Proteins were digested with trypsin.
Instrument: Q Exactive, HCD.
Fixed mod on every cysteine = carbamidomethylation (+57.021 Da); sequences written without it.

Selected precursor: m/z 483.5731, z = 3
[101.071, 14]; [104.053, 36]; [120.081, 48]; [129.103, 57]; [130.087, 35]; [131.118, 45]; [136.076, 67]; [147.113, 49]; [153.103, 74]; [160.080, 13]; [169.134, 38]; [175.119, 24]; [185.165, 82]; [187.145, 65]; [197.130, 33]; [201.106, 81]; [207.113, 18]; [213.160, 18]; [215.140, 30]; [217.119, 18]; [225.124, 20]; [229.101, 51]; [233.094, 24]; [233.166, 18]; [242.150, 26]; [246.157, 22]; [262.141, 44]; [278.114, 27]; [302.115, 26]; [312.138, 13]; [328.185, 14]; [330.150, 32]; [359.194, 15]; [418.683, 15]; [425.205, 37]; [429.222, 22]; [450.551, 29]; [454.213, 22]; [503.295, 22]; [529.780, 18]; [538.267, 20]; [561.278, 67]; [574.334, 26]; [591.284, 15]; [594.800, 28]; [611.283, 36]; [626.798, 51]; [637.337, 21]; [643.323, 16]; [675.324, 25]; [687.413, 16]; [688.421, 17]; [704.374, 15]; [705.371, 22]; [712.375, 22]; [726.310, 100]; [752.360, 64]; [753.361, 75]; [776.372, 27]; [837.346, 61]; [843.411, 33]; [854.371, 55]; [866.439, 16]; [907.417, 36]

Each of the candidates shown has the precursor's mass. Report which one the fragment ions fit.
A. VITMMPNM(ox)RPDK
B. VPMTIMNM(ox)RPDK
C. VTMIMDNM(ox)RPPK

The answer is VPMTIMNM(ox)RPDK, option B. b and y ions matched to peaks: 6 for A, 11 for B and 2 for C.

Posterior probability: 95%
Fragment annotation:
m/z 147.113: y1 +K
m/z 262.141: y2 +D
m/z 359.194: y3 +P
m/z 776.372: y6 +NM(ox)R
m/z 907.417: y7 +M
m/z 454.213: y7^2
m/z 561.278: y9^2 +TI
m/z 626.798: y10^2 +M
m/z 675.324: y11^2 +P
m/z 450.551: y11^3
m/z 197.130: b2 +VP
m/z 429.222: b4 +MT
m/z 129.103: y1-H2O
m/z 130.087: y1-NH3
m/z 712.375: y6-CH4SO
m/z 594.800: y10-CH4SO^2
m/z 643.323: y11-CH4SO^2
m/z 169.134: a2
m/z 312.138: PMT-H2O internal
m/z 330.150: PMT internal
m/z 104.053: imm(M)
Likely also present: VLDVYEAR, charge 2, m/z 482.76; its peaks: y1 175.119, b2 213.160, y2 246.157, b3 328.185, y4 538.267, y5 637.337, y6 752.360